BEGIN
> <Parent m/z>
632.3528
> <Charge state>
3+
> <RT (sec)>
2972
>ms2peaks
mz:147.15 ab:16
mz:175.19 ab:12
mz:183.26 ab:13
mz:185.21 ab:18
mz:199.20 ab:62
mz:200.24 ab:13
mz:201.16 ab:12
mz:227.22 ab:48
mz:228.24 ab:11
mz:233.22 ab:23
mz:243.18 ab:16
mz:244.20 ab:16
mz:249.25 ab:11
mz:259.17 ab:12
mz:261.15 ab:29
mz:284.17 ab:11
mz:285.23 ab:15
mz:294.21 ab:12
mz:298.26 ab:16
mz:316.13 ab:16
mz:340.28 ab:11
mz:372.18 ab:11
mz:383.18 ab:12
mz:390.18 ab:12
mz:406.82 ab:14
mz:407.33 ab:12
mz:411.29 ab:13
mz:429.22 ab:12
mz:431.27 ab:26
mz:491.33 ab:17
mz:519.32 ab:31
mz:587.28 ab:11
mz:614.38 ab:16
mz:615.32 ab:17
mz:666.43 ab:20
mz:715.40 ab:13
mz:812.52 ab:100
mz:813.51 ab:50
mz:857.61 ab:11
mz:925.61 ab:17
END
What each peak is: y_7 = 812.52, a_2 = 199.20, y_7 isotope = 813.51, b_2 = 227.22, y_14+++ or y_9++ = 519.32, y_3 = 431.27, y_8 = 925.61, y_1 = 147.15, y_7++ = 406.82, b_4 = 411.29, y_6 = 715.40, b_8++ = 429.22, y_2 = 294.21, b_3 = 340.28, b_8 = 857.61
Possible peptides:
#1 LLIAMEEGIIPGNLHFK | 99%
Chemical formula: C88H143N21O23S | Precursor error: -1.1 ppm | Bonds covered: 10 of 16 | Source protein: Fatty acid synthase (412815, A0A7M7H069) | Species: Apis mellifera | Observed mass: 1894.037 Da | Residues whose order the peaks leave open: M5-G8, G12-L14

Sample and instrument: Species sampled: Apis mellifera. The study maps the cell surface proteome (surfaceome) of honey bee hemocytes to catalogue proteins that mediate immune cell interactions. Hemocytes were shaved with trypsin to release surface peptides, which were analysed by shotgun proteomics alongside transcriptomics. The proteins underwent trypsin digestion. Spectra were acquired by HCD fragmentation; the instrument was Orbitrap Exploris 240. Fragments were measured at unit resolution, so match them within 0.5 m/z.